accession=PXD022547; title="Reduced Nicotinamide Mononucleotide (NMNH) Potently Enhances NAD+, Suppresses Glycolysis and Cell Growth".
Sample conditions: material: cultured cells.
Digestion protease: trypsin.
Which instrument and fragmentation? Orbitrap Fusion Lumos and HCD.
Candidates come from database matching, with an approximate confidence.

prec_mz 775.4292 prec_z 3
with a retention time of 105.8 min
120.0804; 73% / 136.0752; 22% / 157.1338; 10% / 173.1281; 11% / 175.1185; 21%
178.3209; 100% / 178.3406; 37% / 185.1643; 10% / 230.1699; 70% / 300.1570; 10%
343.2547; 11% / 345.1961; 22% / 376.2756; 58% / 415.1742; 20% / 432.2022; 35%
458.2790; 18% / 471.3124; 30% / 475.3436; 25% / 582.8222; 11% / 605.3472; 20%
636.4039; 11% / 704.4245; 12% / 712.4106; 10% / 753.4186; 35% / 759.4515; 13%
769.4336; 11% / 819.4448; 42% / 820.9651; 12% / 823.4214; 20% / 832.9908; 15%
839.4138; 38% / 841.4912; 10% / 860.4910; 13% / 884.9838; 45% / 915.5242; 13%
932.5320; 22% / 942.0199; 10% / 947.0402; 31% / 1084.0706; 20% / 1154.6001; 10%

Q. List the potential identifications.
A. [+229.1629]-DLFVDLVEK[+229.1629]FVEPC[+57.0215]R, firm, 99%

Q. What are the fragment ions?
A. 175.1185: y_1 | 432.2022: y_3 | 582.8222: y_7++ | 753.4186: y_10++ | 345.1961: b_1 | 458.2790: b_2 | 605.3472: b_3 | 704.4245: b_4 | 819.4448: b_5 | 932.5320: b_6 | 759.4515: b_9++ | 832.9908: b_10++ | 947.0402: b_12++ | 415.1742: y_3-NH3 | 120.0804: immonium F | 230.1699: intact tag

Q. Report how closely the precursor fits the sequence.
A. Calculation gives m/z 775.4290, hence an error of +0.3 ppm.

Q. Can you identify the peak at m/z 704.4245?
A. m/z 704.4245 = b_4; the first 4 residues (DLFV), charge 1+.

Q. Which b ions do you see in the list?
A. b1, b2, b3, b4, b5, b6, b9, b10 and b12.